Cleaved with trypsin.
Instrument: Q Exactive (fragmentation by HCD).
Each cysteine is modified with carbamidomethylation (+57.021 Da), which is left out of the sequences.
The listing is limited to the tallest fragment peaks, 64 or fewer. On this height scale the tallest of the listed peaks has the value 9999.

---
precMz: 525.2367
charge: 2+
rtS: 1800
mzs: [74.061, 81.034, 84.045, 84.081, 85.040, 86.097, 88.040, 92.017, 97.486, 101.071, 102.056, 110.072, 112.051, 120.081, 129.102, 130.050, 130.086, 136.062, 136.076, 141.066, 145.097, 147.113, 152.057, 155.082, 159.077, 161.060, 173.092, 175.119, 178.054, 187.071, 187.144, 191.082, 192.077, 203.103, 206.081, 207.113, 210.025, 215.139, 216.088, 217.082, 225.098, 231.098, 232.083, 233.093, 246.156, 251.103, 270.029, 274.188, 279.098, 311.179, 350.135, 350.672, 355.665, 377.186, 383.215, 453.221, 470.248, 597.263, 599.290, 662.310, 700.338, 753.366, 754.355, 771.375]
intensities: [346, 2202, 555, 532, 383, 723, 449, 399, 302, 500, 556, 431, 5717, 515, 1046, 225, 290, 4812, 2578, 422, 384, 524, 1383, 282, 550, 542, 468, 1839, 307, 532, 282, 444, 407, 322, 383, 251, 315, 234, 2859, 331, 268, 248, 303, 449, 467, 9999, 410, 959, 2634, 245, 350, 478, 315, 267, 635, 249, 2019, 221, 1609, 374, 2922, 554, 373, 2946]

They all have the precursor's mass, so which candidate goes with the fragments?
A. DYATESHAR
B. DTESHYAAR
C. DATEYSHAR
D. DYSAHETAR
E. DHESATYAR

A
Matched b and y ion counts: 10 for A, 3 for B, 5 for C, 4 for D and 2 for E.

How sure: 99%
Matched peaks: imm T = 74.061 | imm E-H2O = 84.045 | a1+ = 88.040 | imm E = 102.056 | imm H = 110.072 | imm Y = 136.076 | AT-CO internal = 145.097 | AT-H2O internal = 155.082 | AT internal = 173.092 | y1+ = 175.119 | TE-CO internal = 203.103 | ES internal = 217.082 | SH internal = 225.098 | TE internal = 231.098 | y2+ = 246.156 | a2+ = 251.103 | b2+ = 279.098 | b3+ = 350.135 | y6++ = 350.672 | y7-H2O++ = 377.186 | y3+ = 383.215 | y4-NH3+ = 453.221 | y4+ = 470.248 | y5+ = 599.290 | y6+ = 700.338 | y7-H2O+ = 753.366 | y7-NH3+ = 754.355 | y7+ = 771.375